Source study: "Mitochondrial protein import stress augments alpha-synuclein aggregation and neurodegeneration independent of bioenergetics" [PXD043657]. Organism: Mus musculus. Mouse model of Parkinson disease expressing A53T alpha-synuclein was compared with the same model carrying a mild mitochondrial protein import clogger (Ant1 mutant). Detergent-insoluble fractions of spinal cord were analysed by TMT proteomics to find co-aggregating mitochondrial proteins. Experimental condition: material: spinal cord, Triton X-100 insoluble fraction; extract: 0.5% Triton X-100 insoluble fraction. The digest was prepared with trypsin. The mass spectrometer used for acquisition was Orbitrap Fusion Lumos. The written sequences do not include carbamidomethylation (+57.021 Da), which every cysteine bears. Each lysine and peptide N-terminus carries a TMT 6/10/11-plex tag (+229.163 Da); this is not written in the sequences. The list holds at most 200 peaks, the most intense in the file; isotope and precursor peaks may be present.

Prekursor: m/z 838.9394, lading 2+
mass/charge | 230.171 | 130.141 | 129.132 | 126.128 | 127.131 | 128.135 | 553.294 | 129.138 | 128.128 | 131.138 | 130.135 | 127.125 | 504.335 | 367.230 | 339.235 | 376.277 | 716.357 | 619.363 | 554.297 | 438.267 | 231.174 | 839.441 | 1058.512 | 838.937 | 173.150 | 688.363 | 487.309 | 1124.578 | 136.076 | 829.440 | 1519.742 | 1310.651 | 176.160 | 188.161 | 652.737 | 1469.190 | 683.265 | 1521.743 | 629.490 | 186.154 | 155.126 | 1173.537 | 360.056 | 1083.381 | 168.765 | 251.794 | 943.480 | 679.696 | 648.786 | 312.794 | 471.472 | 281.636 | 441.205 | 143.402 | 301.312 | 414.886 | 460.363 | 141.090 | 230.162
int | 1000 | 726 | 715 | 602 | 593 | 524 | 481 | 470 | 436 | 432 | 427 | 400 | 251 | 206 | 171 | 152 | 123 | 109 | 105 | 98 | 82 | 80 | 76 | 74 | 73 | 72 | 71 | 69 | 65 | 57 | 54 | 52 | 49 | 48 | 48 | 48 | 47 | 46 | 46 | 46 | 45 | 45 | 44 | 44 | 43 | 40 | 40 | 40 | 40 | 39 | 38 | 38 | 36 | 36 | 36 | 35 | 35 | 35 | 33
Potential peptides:
#1 HADYLNDDQK (0.99)
PTMs: only the fixed ones
Share of listed intensity explained: 88%
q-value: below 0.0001
Identified fragments:
ion	m/z
reporter	126.13
reporter	127.13
reporter	127.13
reporter	128.13
reporter	128.14
reporter	129.13
reporter	129.14
reporter	130.14
reporter	130.14
reporter	131.14
immonium Y	136.08
tag ion	230.17
tag ion isotope	231.17
a1	339.24
b1	367.23
y1	376.28
b2	438.27
y2-NH3	487.31
y2	504.34
b3	553.29
b3 isotope	554.30
y3	619.36
a4	688.36
b4	716.36
b5	829.44
prec^2	838.94
prec^2 isotope	839.44
b6	943.48
b7	1058.51
y7	1124.58
b8	1173.54
y9	1310.65